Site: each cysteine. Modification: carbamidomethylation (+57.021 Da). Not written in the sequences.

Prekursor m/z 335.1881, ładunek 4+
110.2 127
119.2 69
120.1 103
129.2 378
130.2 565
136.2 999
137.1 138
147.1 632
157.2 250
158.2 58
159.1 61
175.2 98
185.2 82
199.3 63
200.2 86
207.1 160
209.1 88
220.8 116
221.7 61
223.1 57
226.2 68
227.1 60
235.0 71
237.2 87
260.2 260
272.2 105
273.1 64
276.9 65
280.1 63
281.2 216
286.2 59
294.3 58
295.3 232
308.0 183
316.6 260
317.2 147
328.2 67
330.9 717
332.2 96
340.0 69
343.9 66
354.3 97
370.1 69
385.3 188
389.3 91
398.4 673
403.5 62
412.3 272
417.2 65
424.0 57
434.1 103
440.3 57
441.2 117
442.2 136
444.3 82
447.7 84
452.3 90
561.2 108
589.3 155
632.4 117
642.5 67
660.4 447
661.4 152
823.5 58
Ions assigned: 110.2 (immonium H), 129.2 (y1-H2O), 136.2 (immonium Y), 147.1 (y1), 226.2 (b3-H2O), 260.2 (y2), 286.2 (b6-H2O²⁺), 295.3 (b6²⁺), 340.0 (y6²⁺), 412.3 (b8²⁺), 447.7 (b9²⁺), 452.3 (b5), 589.3 (b6), 660.4 (b7), 661.4 (b7 isotope), 823.5 (b8)
Candidate sequences:
* GSVHAHAYALALK (confidence 0.99)
Mods: none
Elemental formula: C61H96N18O16
Calculated monoisotopic mass: 1336.7252 Da
Bond coverage: 7 of 12
Protein: Manganese catalase (cat, A0A1S1P8D3)
Species: Methylorubrum extorquens

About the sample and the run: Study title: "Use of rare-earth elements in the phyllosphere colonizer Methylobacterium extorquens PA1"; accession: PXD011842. Biological source: Methylorubrum extorquens PA1. Experimental condition: strain: PA1; material: bacterial cells; setting: in planta (Arabidopsis thaliana phyllosphere). Proteolytic enzyme: trypsin. The spectra come from Orbitrap Fusion, and fragmentation was by HCD. Low-resolution MS/MS; allow 0.5 m/z on fragment masses.